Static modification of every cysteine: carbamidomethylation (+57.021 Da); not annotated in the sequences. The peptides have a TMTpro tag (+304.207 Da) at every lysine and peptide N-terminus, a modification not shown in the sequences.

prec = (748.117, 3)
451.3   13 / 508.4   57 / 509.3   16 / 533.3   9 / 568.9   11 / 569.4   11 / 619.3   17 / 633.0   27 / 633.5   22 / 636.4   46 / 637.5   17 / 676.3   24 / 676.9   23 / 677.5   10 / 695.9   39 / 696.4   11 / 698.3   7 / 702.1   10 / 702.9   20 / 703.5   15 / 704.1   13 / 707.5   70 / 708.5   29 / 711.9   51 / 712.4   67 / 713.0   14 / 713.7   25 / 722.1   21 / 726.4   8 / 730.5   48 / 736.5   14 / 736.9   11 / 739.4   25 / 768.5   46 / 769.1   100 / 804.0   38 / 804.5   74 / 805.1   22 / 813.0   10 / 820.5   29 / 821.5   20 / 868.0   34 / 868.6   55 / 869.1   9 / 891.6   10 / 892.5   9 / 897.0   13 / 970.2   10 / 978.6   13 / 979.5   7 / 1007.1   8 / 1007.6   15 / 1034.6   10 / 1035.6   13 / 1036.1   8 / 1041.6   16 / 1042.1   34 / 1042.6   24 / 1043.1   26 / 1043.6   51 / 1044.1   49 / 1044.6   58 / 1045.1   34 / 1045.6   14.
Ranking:
#1 AKEQAQSALAQGK | confident, 99%
Modifications: only the fixed ones | Formula: C79[13C]21H171N21[15N]6O29 | Explained intensity: 36% | Bonds covered: 9 of 12 | Protein: Uncharacterized protein (KY5_5377c, A0A291QG26) | Position in protein: 8-20 | Organism: Streptomyces formicae | Neutral mass: 2241.329 Da
What each peak is: 451.3 y1; 508.4 y2; 509.3 y2 isotope; 533.3 b4++; 568.9 b5++; 633.0 b6++; 636.4 y3; 637.5 y3 isotope; 676.3 b7++; 707.5 y4; 708.5 y4 isotope; 711.9 b8++; 768.5 b9++; 804.5 b10++; 820.5 y5; 821.5 y5 isotope; 868.0 b11++; 891.6 y6; 978.6 y7; 979.5 y7 isotope

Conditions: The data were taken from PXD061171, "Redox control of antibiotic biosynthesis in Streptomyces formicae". This one is from Streptomyces formicae. Enzymatic digestion was performed using trypsin. Acquired on Orbitrap Eclipse with CID. Fragments were measured at unit resolution, so match them within 0.5 m/z.